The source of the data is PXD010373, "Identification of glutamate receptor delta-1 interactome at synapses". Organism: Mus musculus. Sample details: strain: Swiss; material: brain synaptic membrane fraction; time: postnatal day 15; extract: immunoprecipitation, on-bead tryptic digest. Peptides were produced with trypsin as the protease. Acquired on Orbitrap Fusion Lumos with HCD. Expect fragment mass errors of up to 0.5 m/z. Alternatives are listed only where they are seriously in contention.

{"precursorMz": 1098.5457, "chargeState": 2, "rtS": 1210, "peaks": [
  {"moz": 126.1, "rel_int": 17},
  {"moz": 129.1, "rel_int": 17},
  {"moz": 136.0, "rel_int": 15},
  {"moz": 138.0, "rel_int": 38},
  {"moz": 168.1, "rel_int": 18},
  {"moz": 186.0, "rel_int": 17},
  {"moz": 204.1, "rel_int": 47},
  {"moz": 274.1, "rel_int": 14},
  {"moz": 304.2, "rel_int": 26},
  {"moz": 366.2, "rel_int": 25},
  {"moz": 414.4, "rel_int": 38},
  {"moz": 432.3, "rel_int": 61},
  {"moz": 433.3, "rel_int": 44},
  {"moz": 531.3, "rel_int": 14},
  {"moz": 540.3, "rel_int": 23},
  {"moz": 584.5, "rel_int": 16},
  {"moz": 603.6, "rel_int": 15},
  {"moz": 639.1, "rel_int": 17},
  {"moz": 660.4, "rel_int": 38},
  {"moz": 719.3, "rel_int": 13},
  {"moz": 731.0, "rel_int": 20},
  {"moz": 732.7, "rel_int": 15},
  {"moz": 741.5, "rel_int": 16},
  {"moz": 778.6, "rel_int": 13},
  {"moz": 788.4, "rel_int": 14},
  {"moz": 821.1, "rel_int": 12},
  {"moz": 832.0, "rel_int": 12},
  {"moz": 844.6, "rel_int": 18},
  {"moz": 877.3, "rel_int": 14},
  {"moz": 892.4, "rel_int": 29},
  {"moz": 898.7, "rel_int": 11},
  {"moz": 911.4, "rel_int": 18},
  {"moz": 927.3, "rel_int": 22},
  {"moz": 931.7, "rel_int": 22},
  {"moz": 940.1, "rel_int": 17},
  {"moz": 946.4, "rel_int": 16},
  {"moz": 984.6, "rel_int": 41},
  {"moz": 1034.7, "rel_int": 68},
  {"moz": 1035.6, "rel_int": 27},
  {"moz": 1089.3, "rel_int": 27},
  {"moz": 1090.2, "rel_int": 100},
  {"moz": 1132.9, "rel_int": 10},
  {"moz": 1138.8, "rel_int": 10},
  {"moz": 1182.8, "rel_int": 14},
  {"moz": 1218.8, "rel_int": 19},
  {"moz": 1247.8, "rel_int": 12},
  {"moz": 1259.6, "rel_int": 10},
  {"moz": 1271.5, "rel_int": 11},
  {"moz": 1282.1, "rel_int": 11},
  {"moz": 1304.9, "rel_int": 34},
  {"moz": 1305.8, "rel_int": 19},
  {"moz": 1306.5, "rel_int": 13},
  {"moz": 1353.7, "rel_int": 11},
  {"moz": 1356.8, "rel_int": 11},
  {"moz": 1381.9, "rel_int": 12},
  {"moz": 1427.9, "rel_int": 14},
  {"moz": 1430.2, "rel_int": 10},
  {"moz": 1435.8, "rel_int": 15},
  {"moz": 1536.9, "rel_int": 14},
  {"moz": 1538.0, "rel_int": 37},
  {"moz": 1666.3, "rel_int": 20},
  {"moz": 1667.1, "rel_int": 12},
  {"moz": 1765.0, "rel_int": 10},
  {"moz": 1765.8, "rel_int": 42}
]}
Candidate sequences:
#1 KTSDVETMSSQSALALDERK (99%)
Mods: none
Chemical formula: C89H154N26O36S
Calculated mass: 2195.0740 Da
Error: +1.3 ppm
Intensity explained: 29%
Bond coverage: 5 of 19
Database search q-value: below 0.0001
From protein: Microtubule-associated protein 1B (Map1b, P14873)
Organism: Mus musculus
Precursor neutral mass: 2195.077 Da
Residues the ladder does not order: T2-V5, E6-T7, S9-A13, L14-K20
Marked peaks:
  1034.7 y19 2+
  432.3 y3 or b4
  414.4 b4-H2O or y3-H2O
  660.4 y5 or b6
  1304.9 y12
  892.4 b8
  931.7 y17-H2O 2+
  1305.8 y12 isotope
  844.6 y7
  129.1 y1-H2O
  1435.8 y13
  1536.9 y14 or b15
  531.3 b5
  898.7 y8-NH3
  1765.0 y16 or b17